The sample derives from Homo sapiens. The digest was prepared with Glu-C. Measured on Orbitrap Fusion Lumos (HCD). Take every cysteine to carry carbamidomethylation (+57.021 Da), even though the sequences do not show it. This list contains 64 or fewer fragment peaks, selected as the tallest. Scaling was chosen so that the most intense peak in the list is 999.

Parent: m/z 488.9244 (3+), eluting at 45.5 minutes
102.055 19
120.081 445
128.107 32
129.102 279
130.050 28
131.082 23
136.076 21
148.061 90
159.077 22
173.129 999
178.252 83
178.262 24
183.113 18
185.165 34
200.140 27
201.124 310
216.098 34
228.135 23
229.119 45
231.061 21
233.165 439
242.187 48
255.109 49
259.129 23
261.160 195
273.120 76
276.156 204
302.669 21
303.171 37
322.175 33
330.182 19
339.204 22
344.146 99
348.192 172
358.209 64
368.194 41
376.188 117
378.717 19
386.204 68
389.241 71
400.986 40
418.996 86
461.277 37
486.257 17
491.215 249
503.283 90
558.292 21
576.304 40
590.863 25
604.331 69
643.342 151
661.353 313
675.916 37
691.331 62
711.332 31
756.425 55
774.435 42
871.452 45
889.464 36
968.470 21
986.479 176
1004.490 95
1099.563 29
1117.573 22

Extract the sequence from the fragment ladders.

The neutral mass calculated from the precursor m/z 488.9244 and charge 3+ is 1463.751 Da.

For the y series, read from the C-terminus and start from water plus a proton (19.018):
y1 148.061: +129.043 = E
y2 276.156: +128.095 = K
y3 389.241: +113.085 = L/I
y4 503.283: +114.042 = N
y5 604.331: +101.048 = T
y6 661.353: +57.022 = G
y7 774.435: +113.082 = L/I
y8 889.464: +115.029 = D
y9 1004.490: +115.026 = D
y10 1117.573: +113.083 = L/I
What is left from the last y ion to MH+: 347.19 = an open gap

b ladder, read from the N-terminal end, beginning with a proton (1.007):
b2 201.124: +200.117 = a gap, perhaps L/I + S, or T + V
b3 348.192: +147.068 = F
b4 461.277: +113.085 = L/I
b5 576.304: +115.027 = D
b6 691.331: +115.027 = D

Partial sequence: <gap 200.117>FLDDLGTNLKE. Leu and Ile weigh the same, so both are written L.

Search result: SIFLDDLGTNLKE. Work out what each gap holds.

SI accounts for the 200.117 gap (calc. 200.116).
The whole peptide comes to 1463.751 Da, against 1463.751 measured.

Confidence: firm, 99%
Interpreted peaks:
mz,ion
173.13,a2
120.08,immonium F
233.17,internal-IF-CO
661.35,y6
201.12,b2
491.22,internal-FLDD
276.16,y2
261.16,internal-IF
986.48,y9-H2O
348.19,b3
643.34,y6-H2O
376.19,internal-FLD
344.15,internal-LDD
1004.49,y9
148.06,y1
503.28,y4
273.12,internal-GTN
389.24,y3
604.33,y5
386.20,internal-LGTN
691.33,b6
756.43,y7-H2O
255.11,internal-GTN-H2O
242.19,internal-LK
871.45,y8-H2O
229.12,internal-LD
774.44,y7
576.30,b5
461.28,b4
889.46,y8
216.10,internal-TN
322.18,y6-H2O^2
1099.56,y10-H2O
130.05,y1-H2O
200.14,internal-NL-CO
228.14,internal-NL
131.08,internal-GT-CO
259.13,y2-NH3
1117.57,y10
159.08,internal-GT
231.06,internal-DD
302.67,y5^2
558.29,b5-H2O
330.18,b3-H2O
102.06,immonium E
378.72,y7-H2O^2
183.11,b2-H2O
486.26,y4-NH3